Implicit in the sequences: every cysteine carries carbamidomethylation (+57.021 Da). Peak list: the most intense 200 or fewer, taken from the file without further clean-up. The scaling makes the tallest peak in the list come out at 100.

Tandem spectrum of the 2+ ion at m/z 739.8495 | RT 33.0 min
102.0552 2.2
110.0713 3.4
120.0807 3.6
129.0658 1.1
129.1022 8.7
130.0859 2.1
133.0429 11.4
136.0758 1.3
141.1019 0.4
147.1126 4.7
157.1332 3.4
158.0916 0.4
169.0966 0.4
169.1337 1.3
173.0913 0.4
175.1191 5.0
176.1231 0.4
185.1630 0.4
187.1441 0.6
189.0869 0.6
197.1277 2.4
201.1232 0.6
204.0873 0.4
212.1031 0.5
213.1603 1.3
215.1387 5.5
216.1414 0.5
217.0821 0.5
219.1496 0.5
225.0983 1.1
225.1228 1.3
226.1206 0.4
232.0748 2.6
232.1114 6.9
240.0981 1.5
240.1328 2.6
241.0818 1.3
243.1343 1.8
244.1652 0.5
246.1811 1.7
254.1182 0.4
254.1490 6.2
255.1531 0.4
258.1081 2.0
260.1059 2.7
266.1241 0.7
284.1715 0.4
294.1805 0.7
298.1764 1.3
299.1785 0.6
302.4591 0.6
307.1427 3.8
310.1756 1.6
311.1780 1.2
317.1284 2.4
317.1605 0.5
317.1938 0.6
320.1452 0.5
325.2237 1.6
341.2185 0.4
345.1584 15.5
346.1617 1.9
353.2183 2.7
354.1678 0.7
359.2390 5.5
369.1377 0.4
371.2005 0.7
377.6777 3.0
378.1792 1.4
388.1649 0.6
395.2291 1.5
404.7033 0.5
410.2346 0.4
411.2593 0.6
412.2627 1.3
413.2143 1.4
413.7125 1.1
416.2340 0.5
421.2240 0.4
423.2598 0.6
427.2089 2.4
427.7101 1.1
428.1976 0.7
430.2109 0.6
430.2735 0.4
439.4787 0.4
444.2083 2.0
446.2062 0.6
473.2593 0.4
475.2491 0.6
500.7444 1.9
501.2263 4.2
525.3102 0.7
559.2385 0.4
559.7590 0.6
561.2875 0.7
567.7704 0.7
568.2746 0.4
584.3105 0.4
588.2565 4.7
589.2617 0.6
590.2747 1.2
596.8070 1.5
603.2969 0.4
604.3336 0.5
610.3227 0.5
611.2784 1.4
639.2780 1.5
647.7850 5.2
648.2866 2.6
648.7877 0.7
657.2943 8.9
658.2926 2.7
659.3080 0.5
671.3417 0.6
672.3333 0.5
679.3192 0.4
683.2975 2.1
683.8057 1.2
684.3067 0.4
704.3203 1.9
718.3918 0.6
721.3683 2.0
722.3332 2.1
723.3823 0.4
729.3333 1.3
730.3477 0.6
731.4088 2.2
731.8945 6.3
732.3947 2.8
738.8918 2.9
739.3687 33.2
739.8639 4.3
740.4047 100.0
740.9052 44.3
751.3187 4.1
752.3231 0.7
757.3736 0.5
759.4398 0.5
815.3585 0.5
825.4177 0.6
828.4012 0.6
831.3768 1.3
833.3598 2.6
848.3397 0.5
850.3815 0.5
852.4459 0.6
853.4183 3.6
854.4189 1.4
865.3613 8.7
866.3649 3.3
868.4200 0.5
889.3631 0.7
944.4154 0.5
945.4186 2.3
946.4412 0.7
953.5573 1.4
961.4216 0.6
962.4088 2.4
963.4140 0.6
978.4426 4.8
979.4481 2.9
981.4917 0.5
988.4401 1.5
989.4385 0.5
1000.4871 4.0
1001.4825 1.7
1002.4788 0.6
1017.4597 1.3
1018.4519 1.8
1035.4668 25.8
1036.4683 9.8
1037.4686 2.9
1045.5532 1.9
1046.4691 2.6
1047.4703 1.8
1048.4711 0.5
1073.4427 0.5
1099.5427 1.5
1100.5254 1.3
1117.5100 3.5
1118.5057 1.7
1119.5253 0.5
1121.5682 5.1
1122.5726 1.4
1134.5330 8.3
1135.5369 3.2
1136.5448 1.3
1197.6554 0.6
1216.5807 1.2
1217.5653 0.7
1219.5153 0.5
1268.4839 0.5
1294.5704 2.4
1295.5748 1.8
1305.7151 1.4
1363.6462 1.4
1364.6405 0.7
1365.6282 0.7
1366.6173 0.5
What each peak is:
immonium H 110.0713
y1-H2O 129.1022
y1-NH3 130.0859
immonium C(cam) 133.0429
immonium Y 136.0758
y1 147.1126
a2 157.1332
y2 307.1427
internal-CVG 317.1284
a3 317.1605
b3 345.1584
b3 M+1 346.1617
internal-ACVG 388.1649
internal-CVGL 430.2109
y3 444.2083
y4 501.2263
y10²⁺ 567.7704
y10²⁺ M+1 568.2746
y5 588.2565
y5 M+1 589.2617
y11-NH3²⁺ 639.2780
y11²⁺ 647.7850
y11²⁺ M+1 648.2866
y11²⁺ M+2 648.7877
y12²⁺ 683.2975
y6 751.3187
y6 M+1 752.3231
y7-NH3 848.3397
y7 865.3613
y7 M+1 866.3649
y8-NH3 961.4216
y8 978.4426
y8 M+1 979.4481
y9-H2O 1017.4597
y9 1035.4668
y9 M+1 1036.4683
y9 M+2 1037.4686
y10-NH3 1117.5100
y10-NH3 M+1 1118.5057
y10 1134.5330
y10 M+1 1135.5369
y10 M+2 1136.5448
y11 1294.5704
y11 M+1 1295.5748
Putative IDs:
#1 LACVGLNYSGHCK (confidence 0.99)
PTMs: only the fixed ones | Chemical formula: C62H99N19O19S2 | Theoretical neutral mass: 1477.6806 Da | Precursor mass error: +2.6 ppm | Intensity explained: 31% | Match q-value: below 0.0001 | From protein: Fumarylacetoacetase-like C-terminal domain-containing protein (A0A7M7LK11) | Residues: 120-132 | Neutral mass: 1477.684 Da | Order taken from the database: none
Another precursor seems to contribute: DRPSSNPVFVATNCSNVSHK (3+), giving y2 284.1715, y3 371.2005, y5 584.3105, b6 657.2943, y6 671.3417, y7 831.3768, b8 853.4183, y8 945.4186, b9 1000.4871, y9 1046.4691, y11 1216.5807, y12 1363.6462

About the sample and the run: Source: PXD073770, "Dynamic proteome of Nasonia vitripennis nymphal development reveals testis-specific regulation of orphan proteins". The sample was obtained from Nasonia vitripennis. The digestion used trypsin. Measured on Q Exactive HF.